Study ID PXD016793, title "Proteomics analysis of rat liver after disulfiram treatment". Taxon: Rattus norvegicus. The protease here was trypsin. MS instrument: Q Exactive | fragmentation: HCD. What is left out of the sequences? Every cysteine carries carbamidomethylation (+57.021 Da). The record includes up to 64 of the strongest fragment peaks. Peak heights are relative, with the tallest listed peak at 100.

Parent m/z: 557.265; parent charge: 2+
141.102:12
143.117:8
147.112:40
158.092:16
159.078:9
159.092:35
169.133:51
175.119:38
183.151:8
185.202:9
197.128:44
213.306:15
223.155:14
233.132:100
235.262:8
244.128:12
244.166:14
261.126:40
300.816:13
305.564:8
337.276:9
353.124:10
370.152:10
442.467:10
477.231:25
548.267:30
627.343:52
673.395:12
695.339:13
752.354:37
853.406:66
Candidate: M[Oxidation]LTGFASQDK
Confidence in the match: confident, 99%
Chemical formula: C47H76N12O17S
Theoretical neutral mass: 1112.5172 Da
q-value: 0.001
Observed mass: 1112.515 Da
Order taken from the database: M1-L2, S7-D9
Fragment ions:
- 147.112: y1
- 477.231: y4
- 548.267: y5
- 695.339: y6
- 752.354: y7
- 853.406: y8
- 261.126: b2
- 244.128: y2-18
- 197.128: b2-64
- 233.132: a2
- 159.078: TG internal